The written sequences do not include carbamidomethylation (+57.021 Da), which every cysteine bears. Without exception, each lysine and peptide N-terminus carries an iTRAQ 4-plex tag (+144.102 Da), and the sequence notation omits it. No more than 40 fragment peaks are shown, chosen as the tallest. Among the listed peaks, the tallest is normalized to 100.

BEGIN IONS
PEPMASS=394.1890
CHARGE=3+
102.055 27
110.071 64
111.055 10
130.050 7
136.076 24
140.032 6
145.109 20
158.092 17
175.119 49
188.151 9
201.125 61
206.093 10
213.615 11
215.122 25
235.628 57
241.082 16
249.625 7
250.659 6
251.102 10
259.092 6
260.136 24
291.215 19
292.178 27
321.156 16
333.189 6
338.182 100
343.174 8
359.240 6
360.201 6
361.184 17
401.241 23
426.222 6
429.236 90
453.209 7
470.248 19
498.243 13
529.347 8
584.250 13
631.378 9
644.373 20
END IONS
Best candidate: DTHVMDYR
Estimated confidence: very high, 99%
Modified residues: only the fixed ones | Formula: C47[13C]3H77N14[15N]O16S | Monoisotopic mass: 1179.5464 Da | Mass error: -1.1 ppm | Matched intensity: 46% | Protein match: Proteasome activator complex subunit 2 (Psme2, P97372) | Order not shown by the fragments: none
Peak labels: 338.182 is y2, 110.071 is imm. H, 175.119 is y1, 136.076 is imm. Y, 260.136 is b1, 145.109 is intact tag, 470.248 is a3, 158.092 is y1-17, 361.184 is b2, 321.156 is y2-17, 584.250 is y4, 498.243 is b3, 343.174 is b2-18, 249.625 is b3^2, 453.209 is y3, 333.189 is a2

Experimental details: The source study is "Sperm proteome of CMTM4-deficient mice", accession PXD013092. Sample species: Mus musculus. Recorded for this sample: material: sperm; itraq mix: Cmtm4 knockout and wild type. Proteins were digested with trypsin. Data were collected on Q Exactive.